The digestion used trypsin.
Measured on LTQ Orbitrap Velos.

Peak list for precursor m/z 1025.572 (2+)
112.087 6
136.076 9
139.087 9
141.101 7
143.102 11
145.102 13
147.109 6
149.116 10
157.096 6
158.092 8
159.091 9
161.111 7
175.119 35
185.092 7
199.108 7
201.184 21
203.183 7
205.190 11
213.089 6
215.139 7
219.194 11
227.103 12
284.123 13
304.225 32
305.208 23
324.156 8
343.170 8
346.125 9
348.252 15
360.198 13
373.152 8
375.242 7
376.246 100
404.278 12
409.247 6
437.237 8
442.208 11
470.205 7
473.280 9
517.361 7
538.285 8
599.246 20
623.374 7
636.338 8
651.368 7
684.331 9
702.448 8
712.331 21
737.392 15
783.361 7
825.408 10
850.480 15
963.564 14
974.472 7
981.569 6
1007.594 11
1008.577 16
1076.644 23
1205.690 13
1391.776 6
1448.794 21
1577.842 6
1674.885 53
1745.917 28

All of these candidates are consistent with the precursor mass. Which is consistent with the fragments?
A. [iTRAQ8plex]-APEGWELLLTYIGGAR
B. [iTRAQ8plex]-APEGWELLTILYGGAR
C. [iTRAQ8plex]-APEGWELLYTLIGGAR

A, sequence [iTRAQ8plex]-APEGWELLLTYIGGAR.

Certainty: 99%
Matched peaks:
immonium R-NH3 112.087
immonium Y 136.076
y1-NH3 158.092
immonium W 159.091
y1 175.119
PE-CO internal 199.108
LT internal 215.139
PE internal 227.103
PEG internal 284.123
y4-NH3 343.170
a1 348.252
y4 360.198
EGW internal 373.152
b1 376.246
PEGW internal 470.205
y5 473.280
PEGWE internal 599.246
y6 636.338
PEGWEL internal 712.331
y7 737.392
y8 850.480
y9 963.564
b6 974.472
y10 1076.644
y11 1205.690
y12 1391.776
y13 1448.794
b11 1577.842
y15 1674.885